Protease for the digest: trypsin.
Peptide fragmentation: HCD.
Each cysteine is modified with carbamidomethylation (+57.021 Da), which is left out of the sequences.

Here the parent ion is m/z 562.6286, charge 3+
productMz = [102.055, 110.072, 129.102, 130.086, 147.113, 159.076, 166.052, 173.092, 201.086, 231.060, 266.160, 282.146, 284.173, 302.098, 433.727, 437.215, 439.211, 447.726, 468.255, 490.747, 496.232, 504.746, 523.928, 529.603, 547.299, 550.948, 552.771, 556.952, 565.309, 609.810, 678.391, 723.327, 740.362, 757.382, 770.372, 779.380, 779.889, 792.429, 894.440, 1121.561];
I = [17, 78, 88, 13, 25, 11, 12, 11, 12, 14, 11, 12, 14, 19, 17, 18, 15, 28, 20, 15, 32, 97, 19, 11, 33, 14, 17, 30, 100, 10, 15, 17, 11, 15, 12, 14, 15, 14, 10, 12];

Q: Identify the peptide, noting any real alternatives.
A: KGNIETNHNLPPSHK
ID confidence: 99%
Next best: -

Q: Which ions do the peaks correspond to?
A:
  565.309 y5
  504.746 b9++
  129.102 y1-H2O
  110.072 Imm-H
  547.299 y5-H2O
  496.232 b9-NH3++
  556.952 parent-NH3+++
  447.726 b8++
  147.113 y1
  468.255 y4
  552.771 b10-NH3++
  102.055 Imm-E
  678.391 y6
  439.211 b8-NH3++
  757.382 b7
  792.429 y7
  779.380 y14++
  284.173 y2
  130.086 y1-NH3
  282.146 internal-PPS
  770.372 b14++
  1121.561 b10
  740.362 b7-NH3
  266.160 y2-H2O
  609.810 b11++
  894.440 b8

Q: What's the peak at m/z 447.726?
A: The peak at m/z 447.726 is b8++: the first 8 residues (KGNIETNH), charge 2+.

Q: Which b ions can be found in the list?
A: b7, b8, b9, b10, b11 and b14.

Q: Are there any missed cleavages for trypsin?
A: Yes; the enzyme missed 1, after K1.

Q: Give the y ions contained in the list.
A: y1, y2, y4, y5, y6, y7 and y14.